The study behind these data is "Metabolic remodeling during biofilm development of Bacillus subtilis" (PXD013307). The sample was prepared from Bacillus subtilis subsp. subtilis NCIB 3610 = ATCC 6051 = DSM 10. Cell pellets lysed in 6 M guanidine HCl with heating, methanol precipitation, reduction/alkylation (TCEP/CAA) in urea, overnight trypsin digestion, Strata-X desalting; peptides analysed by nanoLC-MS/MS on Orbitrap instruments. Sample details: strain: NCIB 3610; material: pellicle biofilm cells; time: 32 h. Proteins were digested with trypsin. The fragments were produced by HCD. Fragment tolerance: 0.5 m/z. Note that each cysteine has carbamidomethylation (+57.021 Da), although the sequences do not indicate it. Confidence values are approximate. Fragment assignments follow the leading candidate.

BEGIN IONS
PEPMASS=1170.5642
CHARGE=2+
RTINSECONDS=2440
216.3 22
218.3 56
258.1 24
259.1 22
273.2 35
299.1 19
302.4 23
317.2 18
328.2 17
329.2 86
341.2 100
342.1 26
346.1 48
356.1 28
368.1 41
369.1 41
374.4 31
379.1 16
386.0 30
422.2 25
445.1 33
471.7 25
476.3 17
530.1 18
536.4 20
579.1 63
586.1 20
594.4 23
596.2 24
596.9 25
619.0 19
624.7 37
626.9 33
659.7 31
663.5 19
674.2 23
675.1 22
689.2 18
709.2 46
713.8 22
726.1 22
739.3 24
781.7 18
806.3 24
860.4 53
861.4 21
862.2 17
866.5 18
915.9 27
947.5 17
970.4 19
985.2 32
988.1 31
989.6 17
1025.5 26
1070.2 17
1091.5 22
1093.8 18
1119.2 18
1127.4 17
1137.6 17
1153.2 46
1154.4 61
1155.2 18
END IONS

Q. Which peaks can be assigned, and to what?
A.
- 218.3: y2 +AK
- 346.1: y3 +Q
- 445.1: y4 +V
- 674.2: y6 +ND
- 860.4: y8 +SV
- 988.1: y9 +Q
- 624.7: y11^2+ +MQ
- 273.2: b3 +QSG
- 386.0: b4 +I
- 970.4: y9-18
- 368.1: b4-18
- 596.2: b6-18
- 586.1: a6

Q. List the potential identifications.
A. QSGIIDYTTNMQQSVNDVQAK
Confidence in the match: 99%

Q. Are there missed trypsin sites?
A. None present.